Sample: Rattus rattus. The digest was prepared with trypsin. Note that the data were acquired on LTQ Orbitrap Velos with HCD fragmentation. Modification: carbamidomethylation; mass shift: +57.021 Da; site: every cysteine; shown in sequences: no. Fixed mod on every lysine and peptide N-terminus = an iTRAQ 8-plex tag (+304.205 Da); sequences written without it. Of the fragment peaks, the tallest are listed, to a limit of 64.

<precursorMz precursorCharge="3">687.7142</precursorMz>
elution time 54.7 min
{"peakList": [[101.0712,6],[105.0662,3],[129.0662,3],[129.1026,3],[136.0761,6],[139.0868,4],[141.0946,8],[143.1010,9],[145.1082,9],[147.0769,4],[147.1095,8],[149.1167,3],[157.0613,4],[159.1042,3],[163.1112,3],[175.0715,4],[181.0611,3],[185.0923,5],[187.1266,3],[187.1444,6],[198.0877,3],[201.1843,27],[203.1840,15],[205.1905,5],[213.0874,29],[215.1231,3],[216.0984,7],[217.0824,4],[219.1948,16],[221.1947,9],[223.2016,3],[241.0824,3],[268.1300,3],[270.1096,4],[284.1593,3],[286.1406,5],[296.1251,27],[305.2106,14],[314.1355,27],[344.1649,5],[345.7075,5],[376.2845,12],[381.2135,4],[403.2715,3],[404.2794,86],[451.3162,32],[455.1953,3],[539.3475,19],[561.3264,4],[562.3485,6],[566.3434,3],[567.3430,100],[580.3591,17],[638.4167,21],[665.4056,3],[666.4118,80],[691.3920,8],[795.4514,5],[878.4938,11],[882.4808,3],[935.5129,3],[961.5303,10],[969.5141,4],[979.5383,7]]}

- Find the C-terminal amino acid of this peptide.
  Lysine [K].

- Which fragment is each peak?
  Q immonium (101.0712), Y immonium (136.0761), int SS-CO (147.0769), int SS-H2O (157.0613), int SS (175.0715), int PD-CO (185.0923), int SQ-H2O (198.0877), int PD (213.0874), int SQ (216.0984), int DT (217.0824), int PDT-H2O (296.1251), whole tag (305.2106), int PDT (314.1355), y3-H2O(2+) (345.7075), a1 (376.2845), b1 (404.2794), y1 (451.3162), a2 (539.3475), y2-H2O (562.3485), b2 (567.3430), y2 (580.3591), a3 (638.4167), b3 (666.4118), y3-NH3 (691.3920), y4 (795.4514), b5 (878.4938), y5 (882.4808), b6-H2O (961.5303), y6 (969.5141), b6 (979.5383)

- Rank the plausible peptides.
  - VYVPDTLSSSQEK - near certain, 99%

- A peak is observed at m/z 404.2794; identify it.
  m/z 404.2794 = b1; the first residue (V), charge 1+.